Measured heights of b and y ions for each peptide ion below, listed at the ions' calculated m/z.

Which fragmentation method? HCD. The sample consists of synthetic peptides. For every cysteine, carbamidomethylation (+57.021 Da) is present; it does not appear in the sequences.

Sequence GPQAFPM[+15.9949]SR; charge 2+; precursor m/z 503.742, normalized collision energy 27
155.081 ... 200 b2 | 175.119 ... 20 y1 | 253.623 ... 70 y4^2 | 262.151 ... 50 y2 | 283.140 ... 210 b3 | 327.157 ... 20 y5^2 |
354.177 ... 260 b4 | 409.186 ... 30 y3 | 426.705 ... 20 y7^2 | 475.232 ... 210 y8^2 | 501.246 ... 180 b5 | 506.239 ... 999 y4 |
653.308 ... 579 y5 | 724.345 ... 719 y6 | 852.403 ... 280 y7

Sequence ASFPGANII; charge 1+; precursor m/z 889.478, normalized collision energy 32
245.186 ... 20 y2 | 306.145 ... 20 b3 | 359.229 ... 20 y3 | 403.198 ... 20 b4 | 460.219 ... 40 b5 | 531.256 ... 50 b6 |
584.340 ... 999 y6 | 645.299 ... 70 b7 | 731.409 ... 150 y7 | 758.383 ... 80 b8

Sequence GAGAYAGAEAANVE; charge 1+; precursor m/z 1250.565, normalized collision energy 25
186.087 ... 10 b3 | 247.129 ... 20 y2 | 257.124 ... 70 b4 | 361.172 ... 50 y3 | 420.188 ... 130 b5 | 432.209 ... 50 y4 |
491.225 ... 290 b6 | 503.246 ... 70 y5 | 548.246 ... 110 b7 | 619.283 ... 300 b8 | 632.289 ... 130 y6 | 703.326 ... 120 y7 |
748.326 ... 639 b9 | 760.347 ... 160 y8 | 819.363 ... 749 b10 | 831.384 ... 210 y9 | 890.400 ... 729 b11 | 994.448 ... 100 y10 |
1004.443 ... 400 b12 | 1103.512 ... 999 b13 | 1122.506 ... 40 y12

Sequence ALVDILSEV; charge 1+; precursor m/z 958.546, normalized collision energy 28
185.128 ... 230 b2 | 284.197 ... 110 b3 | 334.161 ... 60 y3 | 399.224 ... 929 b4 | 447.245 ... 40 y4 | 512.308 ... 999 b5 |
625.392 ... 310 b6 | 712.424 ... 120 b7 | 841.467 ... 60 b8

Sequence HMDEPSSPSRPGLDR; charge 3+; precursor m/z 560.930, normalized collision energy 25
175.119 ... 120 y1 | 269.107 ... 290 b2 | 384.134 ... 40 b3 | 513.176 ... 100 b4 | 557.304 ... 50 y5 | 562.743 ... 40 b10^2 |
584.807 ... 320 y11^2 | 649.328 ... 210 y12^2 | 706.842 ... 999 y13^2 | 753.836 ... 200 b14^2 | 772.362 ... 679 y14^2 | 784.293 ... 10 b7

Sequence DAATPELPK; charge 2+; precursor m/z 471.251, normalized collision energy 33
147.113 ... 150 y1 | 187.071 ... 999 b2 | 244.166 ... 789 y2 | 258.108 ... 380 b3 | 292.176 ... 260 y5^2 | 342.700 ... 50 y6^2 |
357.250 ... 200 y3 | 359.156 ... 100 b4 | 486.292 ... 60 y4 | 583.345 ... 789 y5 | 684.393 ... 310 y6 | 755.430 ... 360 y7

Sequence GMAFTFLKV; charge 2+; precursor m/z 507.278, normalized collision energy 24
118.086 ... 80 y1 | 189.069 ... 659 b2 | 246.181 ... 280 y2 | 260.106 ... 410 b3 | 359.265 ... 80 y3 | 377.729 ... 30 y6^2 |
407.175 ... 70 b4 | 413.247 ... 60 y7^2 | 448.739 ... 30 b8^2 | 478.767 ... 50 y8^2 | 506.334 ... 160 y4 | 508.222 ... 40 b5 |
607.381 ... 440 y5 | 655.291 ... 40 b6 | 754.450 ... 500 y6 | 768.375 ... 90 b7 | 825.487 ... 999 y7 | 896.470 ... 20 b8

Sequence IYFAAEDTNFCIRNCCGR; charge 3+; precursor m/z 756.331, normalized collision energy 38
175.119 ... 430 y1 | 232.140 ... 110 y2 | 277.155 ... 559 b2 | 392.171 ... 70 y3 | 424.223 ... 100 b3 | 548.234 ... 90 y8^2 |
621.768 ... 90 y9^2 | 666.245 ... 150 y5 | 678.790 ... 110 y10^2 | 729.313 ... 999 y11^2 | 786.827 ... 270 y12^2 | 851.348 ... 310 y13^2 |
886.867 ... 460 y14^2 | 922.385 ... 589 y15^2 | 995.919 ... 460 y16^2

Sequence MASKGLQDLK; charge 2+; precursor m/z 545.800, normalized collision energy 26
147.113 ... 270 y1 | 203.085 ... 180 b2 | 260.197 ... 999 y2 | 290.117 ... 90 b3 | 375.224 ... 60 y3 | 401.245 ... 60 y7^2 |
416.205 ... 50 b8^2 | 418.212 ... 60 b4 | 444.761 ... 529 y8^2 | 475.233 ... 20 b5 | 480.280 ... 340 y9^2 | 503.282 ... 60 y4 |
588.317 ... 60 b6 | 616.366 ... 60 y5 | 673.388 ... 569 y6 | 716.376 ... 50 b7 | 801.483 ... 130 y7 | 831.403 ... 959 b8 |
888.515 ... 410 y8 | 944.487 ... 200 b9 | 959.552 ... 150 y9